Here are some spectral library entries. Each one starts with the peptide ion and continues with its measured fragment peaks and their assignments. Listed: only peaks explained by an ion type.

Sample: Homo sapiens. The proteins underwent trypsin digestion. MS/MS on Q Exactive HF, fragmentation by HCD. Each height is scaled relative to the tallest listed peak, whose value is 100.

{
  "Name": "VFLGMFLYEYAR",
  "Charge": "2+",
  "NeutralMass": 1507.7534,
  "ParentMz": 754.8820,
  "peakList": [[120.081, 97, "imm(F)"], [136.075, 14, "imm(Y)"], [158.092, 7, "y1-NH3"], [175.119, 16, "y1"], [219.149, 95, "a2"], [229.129, 4, "b2-H2O"], [233.164, 13, "FL-CO internal"], [246.155, 5, "y2"], [247.144, 69, "b2"], [261.159, 8, "FL internal"], [293.113, 4, "YE internal"], [302.152, 4, "LGM internal"], [318.180, 14, "FLG internal"], [336.137, 7, "GMF internal"], [392.191, 6, "y3-NH3"], [409.220, 18, "y3"], [417.248, 5, "b4"], [449.220, 8, "FLGM internal"], [538.262, 13, "y4"], [701.322, 49, "y5"], [814.406, 41, "y6"], [961.476, 67, "y7"], [1092.512, 22, "y8"], [1149.538, 100, "y9"], [1262.621, 62, "y10"], [1409.677, 5, "y11"]]
}
Reliability: 0.99